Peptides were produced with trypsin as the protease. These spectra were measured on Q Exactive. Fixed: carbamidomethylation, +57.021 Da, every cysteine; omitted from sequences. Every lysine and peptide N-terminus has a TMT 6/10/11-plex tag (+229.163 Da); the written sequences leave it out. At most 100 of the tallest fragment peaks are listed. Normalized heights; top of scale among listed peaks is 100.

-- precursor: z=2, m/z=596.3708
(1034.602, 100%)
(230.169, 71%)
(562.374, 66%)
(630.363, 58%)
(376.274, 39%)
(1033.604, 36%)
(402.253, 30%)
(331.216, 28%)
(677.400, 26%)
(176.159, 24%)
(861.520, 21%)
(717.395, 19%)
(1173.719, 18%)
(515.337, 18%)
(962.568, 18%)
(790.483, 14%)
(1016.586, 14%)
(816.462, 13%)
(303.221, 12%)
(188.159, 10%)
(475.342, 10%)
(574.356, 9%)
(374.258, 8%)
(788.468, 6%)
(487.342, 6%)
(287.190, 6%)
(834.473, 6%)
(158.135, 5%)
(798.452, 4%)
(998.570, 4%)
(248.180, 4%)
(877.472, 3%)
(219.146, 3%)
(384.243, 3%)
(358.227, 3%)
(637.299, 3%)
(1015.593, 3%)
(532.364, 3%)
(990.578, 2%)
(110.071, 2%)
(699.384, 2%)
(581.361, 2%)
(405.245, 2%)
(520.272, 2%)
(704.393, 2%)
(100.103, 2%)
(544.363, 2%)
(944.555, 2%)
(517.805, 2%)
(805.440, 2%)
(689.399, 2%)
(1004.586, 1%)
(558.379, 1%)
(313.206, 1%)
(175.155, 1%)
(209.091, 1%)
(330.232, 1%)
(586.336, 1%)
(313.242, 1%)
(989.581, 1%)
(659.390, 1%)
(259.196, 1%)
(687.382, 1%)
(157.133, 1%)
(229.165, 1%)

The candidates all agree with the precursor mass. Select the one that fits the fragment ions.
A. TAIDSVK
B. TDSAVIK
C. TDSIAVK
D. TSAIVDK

The answer is A. Counting the matched b and y ions gives 12 for A, 5 for B, 7 for C and 4 for D.

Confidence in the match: firm, 99%
Fragment matches: 230.169 (cleaved tag), 562.374 (y(3)), 630.363 (b(4)), 376.274 (y(1)), 402.253 (b(2)), 331.216 (b(1)), 677.400 (y(4)), 861.520 (y(6)), 717.395 (b(5)), 515.337 (b(3)), 790.483 (y(5)), 816.462 (b(6)), 303.221 (a(1)), 475.342 (y(2)), 374.258 (a(2)), 788.468 (a(6)), 487.342 (a(3)), 798.452 (b(6)-H2O), 384.243 (b(2)-H2O), 699.384 (b(5)-H2O), 544.363 (y(3)-H2O), 689.399 (a(5)), 659.390 (y(4)-H2O)